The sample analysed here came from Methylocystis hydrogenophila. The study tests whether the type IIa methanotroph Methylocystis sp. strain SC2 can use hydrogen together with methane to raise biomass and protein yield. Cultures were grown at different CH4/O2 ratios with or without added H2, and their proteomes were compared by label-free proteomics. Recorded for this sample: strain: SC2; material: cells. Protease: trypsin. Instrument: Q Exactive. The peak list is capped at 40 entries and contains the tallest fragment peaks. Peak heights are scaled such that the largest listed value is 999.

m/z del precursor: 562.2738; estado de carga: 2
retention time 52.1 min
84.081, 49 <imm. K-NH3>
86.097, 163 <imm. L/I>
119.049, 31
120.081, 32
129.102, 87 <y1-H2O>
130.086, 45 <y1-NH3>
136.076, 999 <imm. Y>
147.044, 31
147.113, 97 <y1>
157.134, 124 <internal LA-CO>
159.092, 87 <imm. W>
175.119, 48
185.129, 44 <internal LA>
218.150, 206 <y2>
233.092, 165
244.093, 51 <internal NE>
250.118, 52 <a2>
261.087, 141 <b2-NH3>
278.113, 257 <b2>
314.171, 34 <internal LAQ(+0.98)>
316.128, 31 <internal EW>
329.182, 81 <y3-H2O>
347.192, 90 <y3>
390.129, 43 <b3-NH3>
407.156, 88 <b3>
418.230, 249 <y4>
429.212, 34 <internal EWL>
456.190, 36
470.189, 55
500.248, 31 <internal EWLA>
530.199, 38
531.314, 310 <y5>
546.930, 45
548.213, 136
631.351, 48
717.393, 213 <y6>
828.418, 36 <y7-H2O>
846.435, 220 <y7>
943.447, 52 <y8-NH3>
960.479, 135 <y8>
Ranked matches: {"YNEWLAQ(+0.98)AK": "99%"}
PTMs: deamidation on Q7
Elemental formula: C52H74N12O16
Calculated monoisotopic mass: 1122.5346 Da
Precursor error: -1.4 ppm
Explained intensity: 86%
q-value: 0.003
Neutral mass: 1122.533 Da
Order taken from the database: none